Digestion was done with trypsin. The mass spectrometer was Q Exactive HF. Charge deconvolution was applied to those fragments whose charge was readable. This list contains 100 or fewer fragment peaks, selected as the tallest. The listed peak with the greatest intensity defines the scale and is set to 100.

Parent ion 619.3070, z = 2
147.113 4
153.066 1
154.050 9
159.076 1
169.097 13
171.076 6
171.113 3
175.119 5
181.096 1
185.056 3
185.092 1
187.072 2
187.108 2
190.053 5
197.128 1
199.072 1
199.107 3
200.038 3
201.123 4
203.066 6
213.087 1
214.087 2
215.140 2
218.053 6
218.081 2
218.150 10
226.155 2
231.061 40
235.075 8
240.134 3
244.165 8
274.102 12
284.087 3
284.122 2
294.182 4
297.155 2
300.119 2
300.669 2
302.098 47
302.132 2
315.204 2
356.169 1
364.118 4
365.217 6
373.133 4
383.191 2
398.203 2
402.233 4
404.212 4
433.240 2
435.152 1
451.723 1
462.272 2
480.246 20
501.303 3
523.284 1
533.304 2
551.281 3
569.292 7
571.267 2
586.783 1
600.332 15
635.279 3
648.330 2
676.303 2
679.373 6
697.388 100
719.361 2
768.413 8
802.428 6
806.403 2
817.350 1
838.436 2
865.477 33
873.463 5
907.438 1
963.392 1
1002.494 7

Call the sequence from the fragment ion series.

The precursor is at m/z 619.3070, its charge is 2+, and its neutral mass is 1236.599 Da.

In the y series, reading runs from the C-terminus and begins at water plus a proton (19.018):
y1 147.113: +128.095 = K
y2 218.150: +71.037 = A
y? 404.212: +186.062 = tentatively W, or A + D, or E + G, order unknown
y? 600.332: +196.120 = tentatively P + V, order unknown
y? 697.388: +97.056 = P
y? 768.413: +71.025 = A
y? 865.477: +97.064 = P
Gap from the last y ion to MH+: 372.13 = unidentified residues

In the b series, reading runs from the N-terminus and begins at a proton (1.007):
b2 231.061: +230.054 = a mass that would fit D + D
b3 302.098: +71.037 = A
b4 373.133: +71.035 = A

Partial sequence: [gap 230.054]AAPAP[gap 196.120][gap 186.062]AK.

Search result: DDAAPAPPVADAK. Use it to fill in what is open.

DD weighs 230.054, for the gap of 230.054.
PV weighs 196.121, for the gap of 196.120.
AD weighs 186.064, for the gap of 186.062.
Its calculated mass is 1236.599 Da, and the precursor gives 1236.599.

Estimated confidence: 99%
Annotation:
ion	m/z
y1	147.11
y2	218.15
y4	404.21
y6	600.33
y6++	300.67
y7	697.39
y8	768.41
y9	865.48
y9++	433.24
b2	231.06
b3	302.10
b4	373.13
y2-NH3	201.12
y7-H2O	679.37
b3-H2O	284.09
a2	203.07
a3	274.10
internal-DA-CO	159.08
internal-AP	169.10
internal-VA	171.11
internal-DA	187.07
internal-PV	197.13
internal-AAP	240.13
internal-PPV	294.18
internal-APPV	365.22
internal-PVAD	383.19
internal-PAPPV	462.27
internal-PPVAD	480.25
internal-PAPPVA	533.30
internal-PPVADA	551.28